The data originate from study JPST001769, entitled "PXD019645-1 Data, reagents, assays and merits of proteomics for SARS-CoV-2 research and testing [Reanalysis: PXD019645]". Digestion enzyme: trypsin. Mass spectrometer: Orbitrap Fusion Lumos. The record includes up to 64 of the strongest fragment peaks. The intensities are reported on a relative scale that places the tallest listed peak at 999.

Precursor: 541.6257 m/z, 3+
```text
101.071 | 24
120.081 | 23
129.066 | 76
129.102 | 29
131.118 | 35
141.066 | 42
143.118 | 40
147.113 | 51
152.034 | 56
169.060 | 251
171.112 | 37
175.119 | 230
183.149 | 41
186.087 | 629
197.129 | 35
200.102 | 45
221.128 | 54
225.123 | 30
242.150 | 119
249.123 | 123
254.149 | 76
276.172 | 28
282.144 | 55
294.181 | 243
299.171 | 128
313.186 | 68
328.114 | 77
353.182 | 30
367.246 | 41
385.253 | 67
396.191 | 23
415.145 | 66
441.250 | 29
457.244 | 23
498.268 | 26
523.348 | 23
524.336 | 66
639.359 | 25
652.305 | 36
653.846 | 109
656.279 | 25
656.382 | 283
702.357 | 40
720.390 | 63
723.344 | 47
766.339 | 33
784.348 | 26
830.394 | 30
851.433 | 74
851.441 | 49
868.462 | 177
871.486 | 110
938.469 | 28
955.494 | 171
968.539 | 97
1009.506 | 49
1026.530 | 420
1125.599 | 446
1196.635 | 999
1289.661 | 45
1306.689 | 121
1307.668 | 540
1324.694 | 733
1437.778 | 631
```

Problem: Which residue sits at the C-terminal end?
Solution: Residue: arginine (R).

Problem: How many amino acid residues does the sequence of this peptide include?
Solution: Residue count: 15.

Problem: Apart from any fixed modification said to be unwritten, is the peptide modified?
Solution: No, none to report.

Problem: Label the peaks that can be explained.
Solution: 175.119 [y1], 656.382 [y5], 868.462 [y7], 955.494 [y8], 1026.530 [y9], 1125.599 [y10], 1196.635 [y11], 1324.694 [y12], 1437.778 [y13], 186.087 [b2], 299.171 [b3], 498.268 [b5], 523.348 [y4-H2O], 639.359 [y5-NH3], 851.433 [y7-NH3], 938.469 [y8-NH3], 1009.506 [y9-NH3], 1306.689 [y12-H2O], 1307.668 [y12-NH3], 653.846 [y12-H2O++], 169.060 [b2-NH3], 282.144 [b3-NH3], 143.118 [AV-CO internal], 171.112 [AV internal], 200.102 [QA internal], 242.150 [QI internal], 313.186 [IQA internal], 328.114 [PDD internal], 367.246 [PIR internal], 415.145 [SPDD internal], 101.071 [immonium Q]

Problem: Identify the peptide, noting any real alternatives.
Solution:
* GQIQAVASPDDPIRR: 0.99

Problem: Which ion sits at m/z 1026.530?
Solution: The peak at m/z 1026.530 comes from y9, that is, the last 9 residues (ASPDDPIRR), charge 1+.

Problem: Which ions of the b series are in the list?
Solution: b2, b3 and b5.

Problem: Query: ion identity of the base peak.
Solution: The ion at m/z 1196.635 is y11, corresponding to the last 11 residues (AVASPDDPIRR), charge 1+.